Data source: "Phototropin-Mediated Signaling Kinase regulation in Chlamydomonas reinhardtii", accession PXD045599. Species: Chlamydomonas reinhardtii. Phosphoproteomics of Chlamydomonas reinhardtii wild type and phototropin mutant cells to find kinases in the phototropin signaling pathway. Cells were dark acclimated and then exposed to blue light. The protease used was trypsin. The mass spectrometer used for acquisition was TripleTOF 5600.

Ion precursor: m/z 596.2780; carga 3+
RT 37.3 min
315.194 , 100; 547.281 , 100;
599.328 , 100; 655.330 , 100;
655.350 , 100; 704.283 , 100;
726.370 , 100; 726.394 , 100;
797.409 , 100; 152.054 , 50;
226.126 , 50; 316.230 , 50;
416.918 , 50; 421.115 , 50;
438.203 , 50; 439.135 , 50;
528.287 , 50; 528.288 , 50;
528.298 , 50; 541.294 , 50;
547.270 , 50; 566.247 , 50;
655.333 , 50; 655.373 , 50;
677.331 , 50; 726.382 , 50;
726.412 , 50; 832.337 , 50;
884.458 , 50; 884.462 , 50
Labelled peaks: b2-H3PO4 = 226.126, b3-H2O = 421.115, b4-H3PO4 = 438.203, b3 = 439.135, y5 = 541.294, y7 = 655.333, b7-H3PO4 = 677.331, b6 = 704.283, y8 = 726.382, y9 = 797.409, b8 = 832.337, y10 = 884.458
Leading candidate: RS(+79.97)DPPAAGASAAGGPEPAK
Match confidence: 99%
Next best: nothing close
PTMs: phosphorylation on S2; Molecular formula: C71H116N23O29P; Calculated monoisotopic mass: 1785.8047 Da; Mass error: +4.2 ppm; Matched intensity: 36%; Cleavages seen: 8 of 18; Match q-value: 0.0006; Protein's organism: Chlamydomonas reinhardtii; Order not fixed by the main ion series: R1-D3, P4-A6, A7-G8, P15-K19